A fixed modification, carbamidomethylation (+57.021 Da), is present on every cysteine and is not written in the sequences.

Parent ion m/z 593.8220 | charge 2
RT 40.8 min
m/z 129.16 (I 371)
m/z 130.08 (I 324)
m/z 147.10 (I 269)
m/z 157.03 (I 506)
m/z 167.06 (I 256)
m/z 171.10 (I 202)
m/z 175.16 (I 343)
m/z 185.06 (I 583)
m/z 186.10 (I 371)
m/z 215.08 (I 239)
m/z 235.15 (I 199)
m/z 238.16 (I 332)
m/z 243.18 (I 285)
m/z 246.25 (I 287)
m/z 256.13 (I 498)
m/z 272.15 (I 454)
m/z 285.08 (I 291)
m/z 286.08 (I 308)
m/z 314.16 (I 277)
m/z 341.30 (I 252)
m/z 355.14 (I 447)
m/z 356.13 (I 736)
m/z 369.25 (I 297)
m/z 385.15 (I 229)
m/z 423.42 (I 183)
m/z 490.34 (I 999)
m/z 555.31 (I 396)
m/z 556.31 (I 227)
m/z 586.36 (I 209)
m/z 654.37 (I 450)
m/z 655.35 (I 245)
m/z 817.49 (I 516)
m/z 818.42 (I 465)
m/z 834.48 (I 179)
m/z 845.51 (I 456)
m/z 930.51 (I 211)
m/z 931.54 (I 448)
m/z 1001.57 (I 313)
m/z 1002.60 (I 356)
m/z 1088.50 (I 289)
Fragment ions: y1 +K 147.10 | y2 +V 246.25 | y4 +PF 490.34 | y7 +AFH 845.51 | y7^2 423.42 | y9 +GV 1001.57 | b4 243.18 | y1-H2O 129.16 | a4 215.08 | a5 314.16
Rank 1: GGAGVAFHPFVK, 98%
Chemical formula: C57H83N15O13
Intensity explained: 26%
Cleavages seen: 6 of 11
Protein match: Topoisomerase subunit TopoM (topoM, A0QPN1)
Residues: 657-668
Taxon: Mycolicibacterium smegmatis
Observed mass: 1185.629 Da
Residues whose order the peaks leave open: G1-A3, A6-H8, P9-F10

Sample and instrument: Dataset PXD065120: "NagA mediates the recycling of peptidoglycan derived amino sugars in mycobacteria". Sample origin: Mycolicibacterium smegmatis. The peptides come from proteins digested with trypsin. Instrument = Orbitrap Fusion. Fragment tolerance: 0.5 m/z.